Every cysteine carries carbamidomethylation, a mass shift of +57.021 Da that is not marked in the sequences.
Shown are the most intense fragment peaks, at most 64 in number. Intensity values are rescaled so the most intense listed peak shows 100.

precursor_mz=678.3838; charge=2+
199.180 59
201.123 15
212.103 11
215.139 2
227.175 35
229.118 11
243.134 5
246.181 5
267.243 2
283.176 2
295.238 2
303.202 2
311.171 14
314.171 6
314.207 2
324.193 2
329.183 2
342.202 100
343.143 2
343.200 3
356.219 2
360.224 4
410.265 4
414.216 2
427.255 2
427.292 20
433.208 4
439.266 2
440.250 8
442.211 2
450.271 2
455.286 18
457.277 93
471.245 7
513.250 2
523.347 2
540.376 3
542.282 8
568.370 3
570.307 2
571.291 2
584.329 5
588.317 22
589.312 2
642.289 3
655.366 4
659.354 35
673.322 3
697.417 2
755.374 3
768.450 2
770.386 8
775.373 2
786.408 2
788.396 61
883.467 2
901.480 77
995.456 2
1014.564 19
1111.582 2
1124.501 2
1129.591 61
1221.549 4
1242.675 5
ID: LLDILEAMPNVK - high, 99%
Mods: none
Molecular formula: C61H106N14O18S
Theoretical neutral mass: 1354.7530 Da
Mass error: +0.0 ppm
Explained intensity: 92%
Source protein: Kynurenine 3-monooxygenase (BNA4, G0S2M8)
Location: 125-136
Measured neutral mass: 1354.753 Da
Fragment annotation:
199.180 59 a2
201.123 15 internal-LD-CO
212.103 11 internal-PN
215.139 2 internal-LE-CO
227.175 35 b2
229.118 11 internal-LD
243.134 5 internal-LE
246.181 5 y2
267.243 2 n/a
283.176 2 n/a
295.238 2 n/a
303.202 2 n/a
311.171 14 internal-PNV
314.171 6 internal-LEA
314.207 2 a3
324.193 2 b3-H2O
329.183 2 n/a
342.202 100 b3
343.143 2 internal-MPN
343.200 3 y3-NH3
356.219 2 internal-ILE
360.224 4 y3
410.265 4 n/a
414.216 2 n/a
427.255 2 internal-ILEA
427.292 20 a4
433.208 4 n/a
439.266 2 y4-H2O
440.250 8 y4-NH3
442.211 2 internal-MPNV
450.271 2 n/a
455.286 18 b4
457.277 93 y4
471.245 7 internal-DILE
513.250 2 n/a
523.347 2 n/a
540.376 3 a5
542.282 8 n/a
568.370 3 b5
570.307 2 n/a
571.291 2 y5-NH3
584.329 5 n/a
588.317 22 y5
589.312 2 n/a
642.289 3 n/a
655.366 4 n/a
659.354 35 y6
673.322 3 n/a
697.417 2 b6
755.374 3 n/a
768.450 2 b7
770.386 8 y7-H2O
775.373 2 n/a
786.408 2 n/a
788.396 61 y7
883.467 2 y8-H2O
901.480 77 y8
995.456 2 n/a
1014.564 19 y9
1111.582 2 y10-H2O
1124.501 2 n/a
1129.591 61 y10
1221.549 4 n/a
1242.675 5 y11
Another precursor seems to contribute: LALVESVVPEGYDAWVER (3+, m/z 678.02): y4 589.312, y6 775.373, y8 995.456, y9 1124.501, y10 1221.549

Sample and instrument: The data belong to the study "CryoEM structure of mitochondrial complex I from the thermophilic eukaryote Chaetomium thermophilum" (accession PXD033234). The sample was sourced from Thermochaetoides thermophila. Mitochondrial complex I was purified from the thermophilic fungus Chaetomium thermophilum for a cryo-EM structure study. A single proteomic run checks the protein composition of the purified complex. The sample: material: purified mitochondrial complex I. Protease: trypsin. Note that the data were acquired on Orbitrap Fusion Lumos with HCD fragmentation.